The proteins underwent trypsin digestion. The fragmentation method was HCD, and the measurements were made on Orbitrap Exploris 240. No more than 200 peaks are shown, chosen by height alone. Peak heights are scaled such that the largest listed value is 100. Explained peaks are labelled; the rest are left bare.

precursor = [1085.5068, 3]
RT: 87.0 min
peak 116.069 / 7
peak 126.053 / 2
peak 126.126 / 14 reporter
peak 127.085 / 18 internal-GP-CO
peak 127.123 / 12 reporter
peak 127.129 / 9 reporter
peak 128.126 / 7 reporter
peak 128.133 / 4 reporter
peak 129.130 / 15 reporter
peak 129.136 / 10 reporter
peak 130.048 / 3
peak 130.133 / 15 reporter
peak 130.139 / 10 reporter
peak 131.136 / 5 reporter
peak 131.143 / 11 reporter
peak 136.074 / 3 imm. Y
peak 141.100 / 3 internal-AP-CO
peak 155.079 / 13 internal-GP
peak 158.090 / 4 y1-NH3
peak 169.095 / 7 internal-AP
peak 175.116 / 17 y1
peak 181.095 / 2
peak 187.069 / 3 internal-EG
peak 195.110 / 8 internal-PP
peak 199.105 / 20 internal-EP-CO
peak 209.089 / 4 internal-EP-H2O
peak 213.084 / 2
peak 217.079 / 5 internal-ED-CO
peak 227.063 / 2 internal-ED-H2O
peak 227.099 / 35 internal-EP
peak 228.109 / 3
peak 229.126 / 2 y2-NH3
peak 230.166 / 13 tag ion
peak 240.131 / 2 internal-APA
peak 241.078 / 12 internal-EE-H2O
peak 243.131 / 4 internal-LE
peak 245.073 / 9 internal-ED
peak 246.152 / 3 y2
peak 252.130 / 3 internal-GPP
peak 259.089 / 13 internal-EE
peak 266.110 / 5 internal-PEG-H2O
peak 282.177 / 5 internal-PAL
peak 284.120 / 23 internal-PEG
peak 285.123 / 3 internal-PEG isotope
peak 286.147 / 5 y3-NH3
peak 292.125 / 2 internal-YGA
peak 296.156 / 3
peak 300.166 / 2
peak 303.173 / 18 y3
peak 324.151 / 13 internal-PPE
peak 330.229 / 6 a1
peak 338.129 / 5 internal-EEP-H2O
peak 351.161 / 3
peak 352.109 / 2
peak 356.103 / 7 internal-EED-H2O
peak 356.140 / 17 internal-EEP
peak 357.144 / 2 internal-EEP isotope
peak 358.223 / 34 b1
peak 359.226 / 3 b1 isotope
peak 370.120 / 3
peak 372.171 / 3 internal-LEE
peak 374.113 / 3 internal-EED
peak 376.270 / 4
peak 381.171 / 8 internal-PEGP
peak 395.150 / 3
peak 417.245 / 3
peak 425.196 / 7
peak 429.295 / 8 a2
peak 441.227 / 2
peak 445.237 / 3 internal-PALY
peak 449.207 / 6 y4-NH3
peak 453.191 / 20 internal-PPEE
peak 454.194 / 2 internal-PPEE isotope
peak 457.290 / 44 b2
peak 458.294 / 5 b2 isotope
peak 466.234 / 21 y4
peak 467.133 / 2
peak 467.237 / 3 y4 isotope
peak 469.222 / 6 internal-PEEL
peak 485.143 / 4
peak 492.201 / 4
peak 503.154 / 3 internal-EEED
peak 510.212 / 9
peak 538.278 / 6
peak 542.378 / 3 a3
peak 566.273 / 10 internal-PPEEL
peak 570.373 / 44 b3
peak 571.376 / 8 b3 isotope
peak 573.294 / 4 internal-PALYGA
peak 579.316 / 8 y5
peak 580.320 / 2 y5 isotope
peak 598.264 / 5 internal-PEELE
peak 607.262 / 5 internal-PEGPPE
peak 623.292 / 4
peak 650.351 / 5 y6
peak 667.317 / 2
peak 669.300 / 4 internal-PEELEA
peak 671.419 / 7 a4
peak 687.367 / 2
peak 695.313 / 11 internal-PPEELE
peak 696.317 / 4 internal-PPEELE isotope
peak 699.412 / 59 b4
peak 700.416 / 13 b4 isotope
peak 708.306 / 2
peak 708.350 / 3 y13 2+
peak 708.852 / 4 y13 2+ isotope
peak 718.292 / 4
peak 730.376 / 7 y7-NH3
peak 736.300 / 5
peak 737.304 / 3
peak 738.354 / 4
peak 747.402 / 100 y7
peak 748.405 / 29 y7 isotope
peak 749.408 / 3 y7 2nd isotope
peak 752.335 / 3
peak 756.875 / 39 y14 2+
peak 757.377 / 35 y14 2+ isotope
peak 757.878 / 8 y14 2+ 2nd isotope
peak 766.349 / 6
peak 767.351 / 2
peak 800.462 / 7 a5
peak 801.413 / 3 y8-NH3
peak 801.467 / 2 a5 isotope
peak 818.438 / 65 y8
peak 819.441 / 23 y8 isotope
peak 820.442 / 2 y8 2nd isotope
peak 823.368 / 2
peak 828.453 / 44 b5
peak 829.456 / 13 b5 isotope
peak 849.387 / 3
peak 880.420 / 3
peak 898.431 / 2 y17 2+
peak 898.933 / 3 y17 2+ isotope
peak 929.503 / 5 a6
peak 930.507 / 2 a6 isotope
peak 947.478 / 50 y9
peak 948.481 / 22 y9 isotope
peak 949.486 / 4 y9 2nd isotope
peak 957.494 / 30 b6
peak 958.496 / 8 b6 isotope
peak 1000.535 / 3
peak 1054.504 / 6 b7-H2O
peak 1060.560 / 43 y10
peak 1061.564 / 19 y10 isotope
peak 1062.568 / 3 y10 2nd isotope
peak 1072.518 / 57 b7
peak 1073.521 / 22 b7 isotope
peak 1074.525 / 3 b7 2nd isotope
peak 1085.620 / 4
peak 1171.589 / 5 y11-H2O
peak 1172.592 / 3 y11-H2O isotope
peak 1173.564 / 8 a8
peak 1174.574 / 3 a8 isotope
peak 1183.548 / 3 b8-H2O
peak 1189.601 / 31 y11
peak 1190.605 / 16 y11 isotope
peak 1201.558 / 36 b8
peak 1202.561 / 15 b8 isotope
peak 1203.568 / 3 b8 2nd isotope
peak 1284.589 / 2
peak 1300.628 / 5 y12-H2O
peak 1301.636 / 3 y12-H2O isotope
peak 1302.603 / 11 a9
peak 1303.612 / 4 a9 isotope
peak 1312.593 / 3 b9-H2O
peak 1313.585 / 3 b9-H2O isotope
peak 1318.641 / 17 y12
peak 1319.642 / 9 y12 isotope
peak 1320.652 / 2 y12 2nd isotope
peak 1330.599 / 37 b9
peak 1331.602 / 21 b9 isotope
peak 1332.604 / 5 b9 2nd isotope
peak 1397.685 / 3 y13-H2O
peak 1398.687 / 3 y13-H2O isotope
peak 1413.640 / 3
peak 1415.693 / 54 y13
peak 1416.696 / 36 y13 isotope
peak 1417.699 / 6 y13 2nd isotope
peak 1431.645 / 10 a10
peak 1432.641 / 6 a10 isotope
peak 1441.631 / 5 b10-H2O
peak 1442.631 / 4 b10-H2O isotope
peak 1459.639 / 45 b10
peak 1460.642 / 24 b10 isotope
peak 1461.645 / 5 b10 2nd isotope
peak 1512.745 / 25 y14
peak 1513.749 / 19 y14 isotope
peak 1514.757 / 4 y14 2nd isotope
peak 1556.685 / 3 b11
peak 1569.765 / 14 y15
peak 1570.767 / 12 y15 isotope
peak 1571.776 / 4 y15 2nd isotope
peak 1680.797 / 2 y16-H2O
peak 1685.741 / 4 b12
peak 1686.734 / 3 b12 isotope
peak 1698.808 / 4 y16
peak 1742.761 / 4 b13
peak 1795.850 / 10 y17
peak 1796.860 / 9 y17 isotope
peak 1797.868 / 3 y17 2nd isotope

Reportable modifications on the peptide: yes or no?
Yes, it is modified: a TMT 6/10/11-plex tag on the N-terminus.

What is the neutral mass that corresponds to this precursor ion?
3253.499 Da; that is (m/z − 1.00728) times 3.

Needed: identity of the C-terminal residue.
Arginine, written R.

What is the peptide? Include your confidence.
[TMT6plex]-QVLEEEDEEEPEGPPEELEAPALYGAR (confidence 0.99)

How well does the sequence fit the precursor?
Error -11.3 ppm vs. calculated m/z 1085.5190.